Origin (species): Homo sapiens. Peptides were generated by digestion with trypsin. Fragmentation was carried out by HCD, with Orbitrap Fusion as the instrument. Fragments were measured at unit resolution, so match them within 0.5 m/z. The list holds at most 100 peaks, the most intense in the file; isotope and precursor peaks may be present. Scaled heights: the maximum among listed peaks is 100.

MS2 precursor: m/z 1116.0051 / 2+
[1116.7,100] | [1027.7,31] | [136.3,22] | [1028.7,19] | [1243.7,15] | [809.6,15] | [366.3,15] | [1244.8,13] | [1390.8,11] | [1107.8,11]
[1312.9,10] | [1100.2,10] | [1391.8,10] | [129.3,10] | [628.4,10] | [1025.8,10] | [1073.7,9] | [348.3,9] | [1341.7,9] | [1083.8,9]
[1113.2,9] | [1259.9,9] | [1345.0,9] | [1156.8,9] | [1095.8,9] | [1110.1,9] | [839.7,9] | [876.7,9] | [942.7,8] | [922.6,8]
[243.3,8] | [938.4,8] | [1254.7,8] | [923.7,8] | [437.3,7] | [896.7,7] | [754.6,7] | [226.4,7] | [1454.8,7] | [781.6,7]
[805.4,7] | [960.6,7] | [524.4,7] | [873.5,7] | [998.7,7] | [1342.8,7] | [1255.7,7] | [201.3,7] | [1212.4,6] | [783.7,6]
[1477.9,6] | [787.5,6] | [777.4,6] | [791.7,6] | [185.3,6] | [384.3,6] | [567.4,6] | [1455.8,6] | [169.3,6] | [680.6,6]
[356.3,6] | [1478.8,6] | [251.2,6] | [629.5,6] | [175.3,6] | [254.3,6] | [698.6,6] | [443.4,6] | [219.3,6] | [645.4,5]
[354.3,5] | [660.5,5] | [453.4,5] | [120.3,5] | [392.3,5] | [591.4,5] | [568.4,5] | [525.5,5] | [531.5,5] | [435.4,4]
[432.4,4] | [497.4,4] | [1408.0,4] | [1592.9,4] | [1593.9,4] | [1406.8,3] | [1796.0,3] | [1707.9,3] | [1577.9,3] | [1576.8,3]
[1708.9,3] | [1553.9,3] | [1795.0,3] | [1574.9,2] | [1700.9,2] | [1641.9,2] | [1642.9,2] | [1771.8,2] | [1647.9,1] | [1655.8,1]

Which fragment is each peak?
1027.7 -> y9; 1028.7 -> y9 iso1; 1243.7 -> y11; 366.3 -> b3; 1244.8 -> y11 iso1; 1390.8 -> y12; 1391.8 -> y12 iso1; 1025.8 -> y19-18^2+; 348.3 -> y3; 1156.8 -> y10; 942.7 -> b17^2+; 437.3 -> b4; 524.4 -> b5; 1477.9 -> y13; 1478.8 -> y13 iso1; 251.2 -> b2; 443.4 -> y4-18; 219.3 -> y2; 1592.9 -> y14; 1593.9 -> y14 iso1; 1796.0 -> y16 iso1; 1707.9 -> y15; 1708.9 -> y15 iso1; 1795.0 -> y16; 1574.9 -> y14-18; 1641.9 -> b15; 1642.9 -> b15 iso1

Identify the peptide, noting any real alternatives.
YSDASDDSFSEPRIAELEIS
Assignment confidence: almost certain
Also possible: none found

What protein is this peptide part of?
CTP synthase 2 (CTPS2, Q9NRF8), residues 567 to 586.

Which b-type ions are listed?
b2, b3, b4, b5, b15 and b17.

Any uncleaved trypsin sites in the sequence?
1, after R13.